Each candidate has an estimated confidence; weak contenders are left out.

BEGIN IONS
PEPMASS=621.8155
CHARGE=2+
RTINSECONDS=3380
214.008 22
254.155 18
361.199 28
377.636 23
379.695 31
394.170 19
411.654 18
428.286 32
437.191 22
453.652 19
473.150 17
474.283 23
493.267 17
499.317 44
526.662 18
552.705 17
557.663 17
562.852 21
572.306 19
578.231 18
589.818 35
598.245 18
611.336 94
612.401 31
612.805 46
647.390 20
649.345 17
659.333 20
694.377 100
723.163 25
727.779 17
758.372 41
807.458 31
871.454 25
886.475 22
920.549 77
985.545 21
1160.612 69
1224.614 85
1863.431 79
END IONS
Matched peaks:
361.199,y(2)
474.283,y(3)
611.336,y(4)
758.372,y(5)
379.695,y(5)^2
871.454,y(6)
694.377,y(5)-CH4SO
807.458,y(6)-CH4SO
920.549,y(7)-CH4SO
589.818,precursor-CH4SO^2
612.805,precursor-H2O^2
Plausible peptides:
  EELLM(ox)HLWR - 99%
Molecular formula: C56H87N15O15S | Mass error: -5.0 ppm | Intensity explained: 40% | Bonds covered: 5 of 8 | Precursor neutral mass: 1241.616 Da | Order taken from the database: E1-L3, W8-R9

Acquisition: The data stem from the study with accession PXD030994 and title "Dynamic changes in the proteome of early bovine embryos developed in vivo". This one is from Bos taurus. Recorded for this sample: strain: Holstein (donor dams); material: pooled embryos; setting: developed in vivo; time: 8-12 cell stage. Digestion protease: trypsin. Measurements were performed with timsTOF Pro as the instrument.